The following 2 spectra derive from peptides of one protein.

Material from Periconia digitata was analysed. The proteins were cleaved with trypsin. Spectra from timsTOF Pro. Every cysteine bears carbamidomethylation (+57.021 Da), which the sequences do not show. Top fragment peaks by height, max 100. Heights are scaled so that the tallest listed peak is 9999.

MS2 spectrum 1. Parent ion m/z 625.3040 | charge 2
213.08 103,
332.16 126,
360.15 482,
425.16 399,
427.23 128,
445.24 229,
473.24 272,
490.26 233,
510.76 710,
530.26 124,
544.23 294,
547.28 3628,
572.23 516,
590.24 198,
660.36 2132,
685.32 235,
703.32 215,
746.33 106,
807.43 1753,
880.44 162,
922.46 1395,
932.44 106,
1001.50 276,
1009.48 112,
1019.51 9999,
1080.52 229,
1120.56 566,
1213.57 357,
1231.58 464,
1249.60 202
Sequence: ETPDFIGSEVR, 99%
Assigned peaks:
- 213.08: b2-H2O
- 360.15: internal PDF
- 425.16: b4-H2O
- 473.24: y4-NH3
- 490.26: y4
- 530.26: y5-NH3
- 547.28: y5
- 572.23: b5-H2O
- 590.24: b5
- 660.36: y6
- 685.32: b6-H2O
- 703.32: b6
- 807.43: y7
- 922.46: y8
- 1001.50: y9-H2O
- 1019.51: y9
- 1120.56: y10
- 1249.60: precursor

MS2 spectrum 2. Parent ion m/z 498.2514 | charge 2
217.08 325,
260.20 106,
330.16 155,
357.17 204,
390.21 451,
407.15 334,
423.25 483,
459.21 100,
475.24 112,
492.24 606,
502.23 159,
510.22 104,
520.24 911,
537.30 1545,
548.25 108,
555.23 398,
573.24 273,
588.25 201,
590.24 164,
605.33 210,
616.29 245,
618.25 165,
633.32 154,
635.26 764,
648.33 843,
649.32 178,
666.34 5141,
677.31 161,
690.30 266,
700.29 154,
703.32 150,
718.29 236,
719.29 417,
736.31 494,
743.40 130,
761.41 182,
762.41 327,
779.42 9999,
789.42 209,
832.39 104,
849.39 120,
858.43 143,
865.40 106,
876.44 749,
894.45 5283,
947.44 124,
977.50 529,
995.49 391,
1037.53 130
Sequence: TDLENYIK, 99%
Assigned peaks:
- 217.08: b2
- 260.20: y2
- 330.16: b3
- 357.17: internal LEN
- 390.21: y6^2
- 407.15: internal ENY
- 423.25: y3
- 459.21: b4
- 537.30: y4
- 555.23: b5-H2O
- 573.24: b5
- 648.33: y5-H2O
- 649.32: y5-NH3
- 666.34: y5
- 718.29: b6-H2O
- 719.29: b6-NH3
- 736.31: b6
- 761.41: y6-H2O
- 762.41: y6-NH3
- 779.42: y6
- 849.39: b7
- 876.44: y7-H2O
- 894.45: y7
- 995.49: precursor

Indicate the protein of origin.
mitochondrial processing peptidase (PDIGIT_LOCUS12868, A0A9W4UPE9).

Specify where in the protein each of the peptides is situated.
TDLENYIK (212-219), ETPDFIGSEVR (269-279).

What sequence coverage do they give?
Coverage 4% (19/484 residues).